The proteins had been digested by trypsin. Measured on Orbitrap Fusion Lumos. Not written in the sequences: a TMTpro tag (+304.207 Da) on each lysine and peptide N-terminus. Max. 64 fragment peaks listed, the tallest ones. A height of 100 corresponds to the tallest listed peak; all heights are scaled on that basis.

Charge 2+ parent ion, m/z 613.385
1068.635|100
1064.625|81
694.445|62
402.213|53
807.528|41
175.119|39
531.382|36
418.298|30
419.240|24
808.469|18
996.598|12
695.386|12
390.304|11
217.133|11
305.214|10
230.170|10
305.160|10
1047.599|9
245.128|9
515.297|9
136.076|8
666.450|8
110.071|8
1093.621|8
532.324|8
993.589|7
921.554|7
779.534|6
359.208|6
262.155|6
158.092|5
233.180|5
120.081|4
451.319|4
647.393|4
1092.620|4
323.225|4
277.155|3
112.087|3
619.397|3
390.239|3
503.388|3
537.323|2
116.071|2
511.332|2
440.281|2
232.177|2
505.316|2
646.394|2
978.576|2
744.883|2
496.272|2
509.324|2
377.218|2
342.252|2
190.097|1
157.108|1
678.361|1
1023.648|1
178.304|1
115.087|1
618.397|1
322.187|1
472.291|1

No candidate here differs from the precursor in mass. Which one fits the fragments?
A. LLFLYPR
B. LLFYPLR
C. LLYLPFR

Candidate C. Counting the matched b and y ions gives 5 for A, 5 for B and 10 for C.

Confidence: 0.99
Matched peaks: 112.09 -> Imm-R-NH3, 120.08 -> Imm-F, 136.08 -> Imm-Y, 157.11 -> y_1-H2O, 158.09 -> y_1-NH3, 175.12 -> y_1, 217.13 -> int PF-CO, 245.13 -> int PF, 277.16 -> int LY, 305.16 -> y_2-NH3, 305.21 -> whole tag, 322.19 -> y_2, 390.24 -> int LYL, 390.30 -> a_1, 402.21 -> y_3-NH3, 418.30 -> b_1, 419.24 -> y_3, 503.39 -> a_2, 515.30 -> y_4-NH3, 531.38 -> b_2, 532.32 -> y_4, 666.45 -> a_3, 678.36 -> y_5-NH3, 694.45 -> b_3, 695.39 -> y_5, 779.53 -> a_4, 807.53 -> b_4, 808.47 -> y_6